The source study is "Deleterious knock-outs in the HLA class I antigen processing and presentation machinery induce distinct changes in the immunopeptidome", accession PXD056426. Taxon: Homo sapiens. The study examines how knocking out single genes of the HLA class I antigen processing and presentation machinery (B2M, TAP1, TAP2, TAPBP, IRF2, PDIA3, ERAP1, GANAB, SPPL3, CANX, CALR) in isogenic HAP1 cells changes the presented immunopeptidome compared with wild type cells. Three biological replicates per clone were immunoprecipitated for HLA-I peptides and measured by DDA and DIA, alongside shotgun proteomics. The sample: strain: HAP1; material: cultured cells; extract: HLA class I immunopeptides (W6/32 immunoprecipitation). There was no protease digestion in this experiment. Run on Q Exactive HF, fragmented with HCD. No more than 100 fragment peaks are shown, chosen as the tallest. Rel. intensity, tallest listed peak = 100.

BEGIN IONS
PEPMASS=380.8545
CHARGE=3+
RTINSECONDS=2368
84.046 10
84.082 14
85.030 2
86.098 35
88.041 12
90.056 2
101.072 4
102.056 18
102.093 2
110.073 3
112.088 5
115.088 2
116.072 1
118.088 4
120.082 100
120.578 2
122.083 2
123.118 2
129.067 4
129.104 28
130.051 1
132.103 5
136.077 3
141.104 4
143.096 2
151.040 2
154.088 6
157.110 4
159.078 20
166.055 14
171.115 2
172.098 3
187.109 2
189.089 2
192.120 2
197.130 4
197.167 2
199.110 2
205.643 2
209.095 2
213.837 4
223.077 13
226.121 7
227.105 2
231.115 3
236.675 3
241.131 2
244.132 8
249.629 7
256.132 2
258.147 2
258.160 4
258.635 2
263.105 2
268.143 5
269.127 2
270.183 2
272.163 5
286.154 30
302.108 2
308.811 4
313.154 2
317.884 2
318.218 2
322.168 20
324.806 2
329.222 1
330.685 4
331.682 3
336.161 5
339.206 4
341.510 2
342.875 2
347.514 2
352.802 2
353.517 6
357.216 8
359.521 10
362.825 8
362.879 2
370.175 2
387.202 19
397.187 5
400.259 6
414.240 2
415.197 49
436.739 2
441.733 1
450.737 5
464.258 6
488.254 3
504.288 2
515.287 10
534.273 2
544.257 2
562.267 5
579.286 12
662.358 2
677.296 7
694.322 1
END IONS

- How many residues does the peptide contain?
  9 residues long.

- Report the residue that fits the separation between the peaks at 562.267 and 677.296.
  Observed difference: 115.029. Matching residue: aspartate (D). Residue mass: 115.027.

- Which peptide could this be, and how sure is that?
  REEFDKIGM[Oxidation]
Match confidence: 99%

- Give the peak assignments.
  120.08,imm F
415.20,b(3)
86.10,imm L/I
286.15,b(2)
159.08,y(2)-64
387.20,a(3)
102.06,imm E
166.06,y(1)
84.08,imm K-17
223.08,y(2)
579.29,y(5)
88.04,imm D
359.52,precursor-64^3
515.29,y(5)-64
84.05,imm E-18
357.22,internal DKI
244.13,internal DK
677.30,b(5)
400.26,y(4)-64
464.26,y(4)
562.27,b(4)
268.14,b(2)-18
112.09,imm R-17
272.16,y(3)-64
397.19,b(3)-18
336.16,y(3)
450.74,b(7)-18^2
258.16,a(2)
488.25,b(8)^2
171.12,internal IG
534.27,a(4)
662.36,y(6)-64
504.29,internal FDKI
414.24,internal DKIG
269.13,b(2)-17
544.26,b(4)-18
263.11,internal FD

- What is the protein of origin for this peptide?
  Cleavage and polyadenylation specificity factor subunit 5 (NUDT21, O43809), residues 68 to 76.

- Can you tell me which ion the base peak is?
  The ion imm F accounts for m/z 120.082: the immonium ion of phenylalanine.

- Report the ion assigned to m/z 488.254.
  The signal at m/z 488.254 corresponds to b(8)^2, namely the first 8 residues (REEFDKIG), charge 2+.

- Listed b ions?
  b2, b3, b4, b5 and b8.